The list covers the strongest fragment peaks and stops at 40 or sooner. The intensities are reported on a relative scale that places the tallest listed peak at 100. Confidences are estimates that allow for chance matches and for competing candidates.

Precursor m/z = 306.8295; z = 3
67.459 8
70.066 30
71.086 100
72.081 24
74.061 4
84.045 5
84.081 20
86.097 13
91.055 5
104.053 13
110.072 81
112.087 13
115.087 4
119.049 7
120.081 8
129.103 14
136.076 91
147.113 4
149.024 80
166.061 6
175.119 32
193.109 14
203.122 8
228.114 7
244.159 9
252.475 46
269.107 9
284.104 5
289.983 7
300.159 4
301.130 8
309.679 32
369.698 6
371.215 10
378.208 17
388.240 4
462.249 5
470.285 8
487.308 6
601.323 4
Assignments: 175.119 y1+ +R; 388.240 y3+ +GR; 487.308 y4+ +V; 244.159 y4++; 309.679 y5++ +M; 378.208 y6++ +H; 252.475 y6+++; 301.130 b2+ +YH; 371.215 y3-NH3+; 470.285 y4-NH3+; 601.323 y5-NH3+; 369.698 y6-NH3++; 269.107 HM internal; 72.081 V immonium; 104.053 M immonium; 110.072 H immonium; 112.087 R-NH3 immonium; 136.076 Y immonium
Rank 1: YHMVGRR
Certainty: high, 99%
Monoisotopic mass: 917.4654 Da; Error: +1.4 ppm; Cleavages seen: 5 of 6; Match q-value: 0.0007; Taxon: Homo sapiens; Observed mass: 917.467 Da; Order not shown by the fragments: G5-R6

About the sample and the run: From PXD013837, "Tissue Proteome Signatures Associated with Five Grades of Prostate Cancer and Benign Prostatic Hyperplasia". This one is from Homo sapiens. Proteolytic enzyme: trypsin. Mass spectrometer: Q Exactive. Fragmentation method: HCD.